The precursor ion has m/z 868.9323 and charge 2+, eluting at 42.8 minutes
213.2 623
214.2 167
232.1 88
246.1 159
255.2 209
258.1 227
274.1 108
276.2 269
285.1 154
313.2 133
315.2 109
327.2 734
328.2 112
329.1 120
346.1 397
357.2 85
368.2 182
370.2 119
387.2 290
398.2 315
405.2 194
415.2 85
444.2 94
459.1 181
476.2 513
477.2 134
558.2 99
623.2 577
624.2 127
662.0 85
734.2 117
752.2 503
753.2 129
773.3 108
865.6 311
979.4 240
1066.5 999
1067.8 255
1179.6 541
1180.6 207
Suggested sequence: LVNAC(cam)LSNIEFAEEK
Probability: 0.99
Mods: carbamidomethylation on C5 | Molecular formula: C75H121N19O26S | Error: +2.9 ppm | Bonds covered: 12 of 14 | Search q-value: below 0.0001 | Organism: Bacillus subtilis | Order not fixed by the main ion series: L1-V2, E14-K15
Matched peaks: 1066.5 y9+, 327.2 b3+, 213.2 b2+, 623.2 y5+, 1179.6 y10+, 476.2 y4+, 752.2 y6+, 398.2 b4+, 865.6 y7+, 387.2 y3-H2O+, 276.2 y2+, 979.4 y8+, 258.1 y2-H2O+, 1180.6 y10+ isotope, 405.2 y3+, 477.2 y4+ isotope, 753.2 y6+ isotope, 624.2 y5+ isotope, 370.2 a4+, 558.2 b5+

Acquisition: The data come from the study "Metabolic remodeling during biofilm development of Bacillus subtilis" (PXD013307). This one is from Bacillus subtilis subsp. subtilis NCIB 3610 = ATCC 6051 = DSM 10. Sample conditions: strain: NCIB 3610; material: pellicle biofilm cells; time: 28 h. The digest was prepared with trypsin. Fragmentation was done with HCD. MS2 resolution: low (0.5 m/z tolerance).